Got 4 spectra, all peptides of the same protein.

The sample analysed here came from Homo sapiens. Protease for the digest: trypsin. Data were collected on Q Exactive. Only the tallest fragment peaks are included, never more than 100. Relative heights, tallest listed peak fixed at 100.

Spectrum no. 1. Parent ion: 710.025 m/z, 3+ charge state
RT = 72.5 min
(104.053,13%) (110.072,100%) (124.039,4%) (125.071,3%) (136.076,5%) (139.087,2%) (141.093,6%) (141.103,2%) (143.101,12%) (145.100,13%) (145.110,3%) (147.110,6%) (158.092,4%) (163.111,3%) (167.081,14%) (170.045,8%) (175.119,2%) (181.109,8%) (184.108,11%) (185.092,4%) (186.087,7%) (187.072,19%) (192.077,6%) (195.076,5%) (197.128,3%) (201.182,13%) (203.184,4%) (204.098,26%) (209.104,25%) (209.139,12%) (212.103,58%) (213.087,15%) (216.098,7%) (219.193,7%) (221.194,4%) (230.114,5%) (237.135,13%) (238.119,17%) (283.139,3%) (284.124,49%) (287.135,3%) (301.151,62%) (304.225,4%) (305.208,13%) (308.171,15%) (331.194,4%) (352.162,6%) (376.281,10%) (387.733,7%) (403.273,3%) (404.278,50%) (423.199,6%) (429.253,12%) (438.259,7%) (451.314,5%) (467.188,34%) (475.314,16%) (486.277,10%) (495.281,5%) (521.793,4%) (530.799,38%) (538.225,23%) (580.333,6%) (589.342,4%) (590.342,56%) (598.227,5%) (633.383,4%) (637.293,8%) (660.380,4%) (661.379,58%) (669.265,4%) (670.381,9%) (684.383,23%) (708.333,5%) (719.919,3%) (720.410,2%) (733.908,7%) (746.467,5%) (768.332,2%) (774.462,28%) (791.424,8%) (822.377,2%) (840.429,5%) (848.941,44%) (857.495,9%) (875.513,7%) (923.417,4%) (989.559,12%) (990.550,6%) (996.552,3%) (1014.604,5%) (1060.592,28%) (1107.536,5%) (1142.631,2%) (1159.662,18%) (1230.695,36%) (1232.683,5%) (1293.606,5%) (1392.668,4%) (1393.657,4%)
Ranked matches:
1. [iTRAQ8plex]-VADALTNAVAHVDDMPNA: 99%
Ions assigned: 204.098 [y2], 301.151 [y3], 404.278 [b1], 475.314 [b2], 590.342 [b3], 661.379 [b4], 774.462 [b5], 875.513 [b6], 989.559 [b7], 1060.592 [b8], 1159.662 [b9], 1230.695 [b10], 684.383 [b11++], 733.908 [b12++], 791.424 [b13++], 848.941 [b14++], 186.087 [y2-H2O], 187.072 [y2-NH3], 283.139 [y3-H2O], 284.124 [y3-NH3], 857.495 [b6-H2O], 1142.631 [b9-NH3], 840.429 [b14-NH3++], 376.281 [a1], 633.383 [a4], 746.467 [a5], 181.109 [internal AH-CO], 184.108 [internal PN-CO], 209.104 [internal AH], 209.139 [internal HV-CO], 212.103 [internal PN], 216.098 [internal TN], 237.135 [internal HV], 287.135 [internal TNA], 308.171 [internal VAH], 352.162 [internal HVD], 423.199 [internal AHVD], 467.188 [internal HVDD], 104.053 [M immonium], 110.072 [H immonium]

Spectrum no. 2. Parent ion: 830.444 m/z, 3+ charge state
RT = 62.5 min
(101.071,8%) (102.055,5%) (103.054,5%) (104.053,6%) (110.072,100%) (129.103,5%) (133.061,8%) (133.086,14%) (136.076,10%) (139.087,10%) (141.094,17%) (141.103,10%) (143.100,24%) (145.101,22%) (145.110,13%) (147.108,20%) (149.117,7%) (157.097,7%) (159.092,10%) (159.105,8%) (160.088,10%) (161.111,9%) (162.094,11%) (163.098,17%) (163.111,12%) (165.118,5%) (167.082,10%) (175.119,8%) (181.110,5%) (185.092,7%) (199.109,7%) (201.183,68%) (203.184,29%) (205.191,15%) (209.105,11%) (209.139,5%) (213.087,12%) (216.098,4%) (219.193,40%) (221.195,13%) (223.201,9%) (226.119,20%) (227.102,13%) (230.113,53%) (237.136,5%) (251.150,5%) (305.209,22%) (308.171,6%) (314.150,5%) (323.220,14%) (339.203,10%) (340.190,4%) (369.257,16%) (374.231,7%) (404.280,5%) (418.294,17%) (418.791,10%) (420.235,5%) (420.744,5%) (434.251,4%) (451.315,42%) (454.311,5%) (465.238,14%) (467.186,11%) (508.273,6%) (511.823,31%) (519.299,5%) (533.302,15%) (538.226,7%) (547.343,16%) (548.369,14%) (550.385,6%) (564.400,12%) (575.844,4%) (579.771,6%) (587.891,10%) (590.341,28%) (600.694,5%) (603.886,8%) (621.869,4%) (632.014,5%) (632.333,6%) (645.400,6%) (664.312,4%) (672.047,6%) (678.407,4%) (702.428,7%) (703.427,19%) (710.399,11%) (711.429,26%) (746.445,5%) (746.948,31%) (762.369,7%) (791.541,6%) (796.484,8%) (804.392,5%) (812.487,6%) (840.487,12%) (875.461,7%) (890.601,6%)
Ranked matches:
1. [iTRAQ8plex]-K[iTRAQ8plex]VADALTNAVAHVDDMPN: 99%
Ions assigned: 133.061 [y1], 230.113 [y2], 369.257 [b1++], 418.791 [b2++], 454.311 [b3++], 511.823 [b4++], 547.343 [b5++], 603.886 [b6++], 711.429 [b8++], 746.948 [b9++], 796.484 [b10++], 213.087 [y2-NH3], 890.601 [b3-NH3], 645.400 [b7-H2O++], 702.428 [b8-H2O++], 308.171 [internal VAH], 467.186 [internal HVDD], 104.053 [M immonium], 110.072 [H immonium], 305.209 [whole tag]

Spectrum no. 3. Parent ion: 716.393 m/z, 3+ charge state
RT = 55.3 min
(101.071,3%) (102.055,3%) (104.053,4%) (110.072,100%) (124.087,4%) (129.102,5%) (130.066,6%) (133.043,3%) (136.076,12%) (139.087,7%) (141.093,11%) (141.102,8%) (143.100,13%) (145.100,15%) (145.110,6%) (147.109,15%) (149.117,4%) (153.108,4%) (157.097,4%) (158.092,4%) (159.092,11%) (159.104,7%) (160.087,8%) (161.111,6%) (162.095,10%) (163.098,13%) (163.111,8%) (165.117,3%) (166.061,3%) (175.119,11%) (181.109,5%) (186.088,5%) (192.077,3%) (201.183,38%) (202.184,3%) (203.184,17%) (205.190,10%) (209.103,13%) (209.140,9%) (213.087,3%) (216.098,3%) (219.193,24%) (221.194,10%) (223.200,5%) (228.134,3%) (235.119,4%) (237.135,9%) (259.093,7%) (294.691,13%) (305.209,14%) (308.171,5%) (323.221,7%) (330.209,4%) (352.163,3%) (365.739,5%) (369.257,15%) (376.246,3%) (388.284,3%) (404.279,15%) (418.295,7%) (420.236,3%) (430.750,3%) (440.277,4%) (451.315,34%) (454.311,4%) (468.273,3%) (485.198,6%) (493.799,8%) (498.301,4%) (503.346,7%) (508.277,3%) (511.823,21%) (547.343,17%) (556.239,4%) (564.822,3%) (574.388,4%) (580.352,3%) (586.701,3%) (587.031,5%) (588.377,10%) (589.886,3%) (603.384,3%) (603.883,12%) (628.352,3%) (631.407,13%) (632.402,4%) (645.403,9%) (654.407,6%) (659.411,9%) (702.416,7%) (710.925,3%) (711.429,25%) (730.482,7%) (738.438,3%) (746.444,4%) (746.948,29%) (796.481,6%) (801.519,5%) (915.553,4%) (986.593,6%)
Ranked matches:
1. [iTRAQ8plex]-K[iTRAQ8plex]VADALTNAVAHVDD: 90%
Ions assigned: 485.198 [y4], 556.239 [y5], 369.257 [b1++], 454.311 [b3++], 511.823 [b4++], 547.343 [b5++], 603.883 [b6++], 654.407 [b7++], 711.429 [b8++], 746.948 [b9++], 796.481 [b10++], 645.403 [b7-H2O++], 738.438 [b9-NH3++], 308.171 [internal VAH], 352.163 [internal HVD], 110.072 [H immonium], 305.209 [whole tag]

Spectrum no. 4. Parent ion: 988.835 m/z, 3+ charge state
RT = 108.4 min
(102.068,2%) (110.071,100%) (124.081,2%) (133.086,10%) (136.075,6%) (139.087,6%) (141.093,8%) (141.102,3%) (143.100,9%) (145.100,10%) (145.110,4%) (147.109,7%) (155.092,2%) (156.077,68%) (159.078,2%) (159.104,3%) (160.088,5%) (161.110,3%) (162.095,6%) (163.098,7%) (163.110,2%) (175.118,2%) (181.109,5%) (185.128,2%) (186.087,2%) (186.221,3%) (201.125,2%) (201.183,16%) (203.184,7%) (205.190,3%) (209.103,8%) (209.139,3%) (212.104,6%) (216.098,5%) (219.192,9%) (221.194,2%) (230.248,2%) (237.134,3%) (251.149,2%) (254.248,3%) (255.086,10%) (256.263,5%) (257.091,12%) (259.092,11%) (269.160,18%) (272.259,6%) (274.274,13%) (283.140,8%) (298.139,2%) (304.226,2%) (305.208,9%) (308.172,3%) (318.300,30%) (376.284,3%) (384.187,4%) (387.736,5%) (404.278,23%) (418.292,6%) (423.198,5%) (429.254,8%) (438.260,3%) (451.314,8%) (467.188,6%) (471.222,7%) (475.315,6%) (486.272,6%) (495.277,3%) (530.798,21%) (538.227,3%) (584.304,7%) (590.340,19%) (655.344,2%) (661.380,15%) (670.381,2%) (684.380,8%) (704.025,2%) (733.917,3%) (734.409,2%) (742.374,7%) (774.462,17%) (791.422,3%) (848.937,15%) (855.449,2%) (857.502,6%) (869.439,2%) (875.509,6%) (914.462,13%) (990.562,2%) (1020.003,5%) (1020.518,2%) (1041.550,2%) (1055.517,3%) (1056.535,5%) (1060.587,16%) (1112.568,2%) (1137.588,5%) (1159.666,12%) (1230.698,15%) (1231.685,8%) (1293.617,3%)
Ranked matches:
1. [iTRAQ8plex]-VADALTNAVAHVDDMPNALSALSDLH: 99%
Ions assigned: 156.077 [y1], 269.160 [y2], 384.187 [y3], 471.222 [y4], 584.304 [y5], 655.344 [y6], 742.374 [y7], 855.449 [y8], 1137.588 [y11], 404.278 [b1], 475.315 [b2], 590.340 [b3], 661.380 [b4], 774.462 [b5], 875.509 [b6], 1060.587 [b8], 1159.666 [b9], 1230.698 [b10], 684.380 [b11++], 733.917 [b12++], 791.422 [b13++], 848.937 [b14++], 914.462 [b15++], 1020.003 [b17++], 1055.517 [b18++], 251.149 [y2-H2O], 857.502 [b6-H2O], 376.284 [a1], 181.109 [internal AH-CO], 185.128 [internal AL], 186.087 [internal NA], 201.125 [internal LS], 209.103 [internal AH], 209.139 [internal HV-CO], 212.104 [internal PN], 216.098 [internal TN], 237.134 [internal HV], 283.140 [internal PNA], 308.172 [internal VAH], 423.198 [internal AHVD], 467.188 [internal HVDD], 110.071 [H immonium]

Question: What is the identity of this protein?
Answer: Hemoglobin subunit alpha (HBA1, P69905).

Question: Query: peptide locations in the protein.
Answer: KVADALTNAVAHVDD (62-76), KVADALTNAVAHVDDMPN (62-79), VADALTNAVAHVDDMPNA (63-80), VADALTNAVAHVDDMPNALSALSDLH (63-88).

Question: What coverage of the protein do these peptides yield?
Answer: Residue count: 27 covered of 142 total (19%).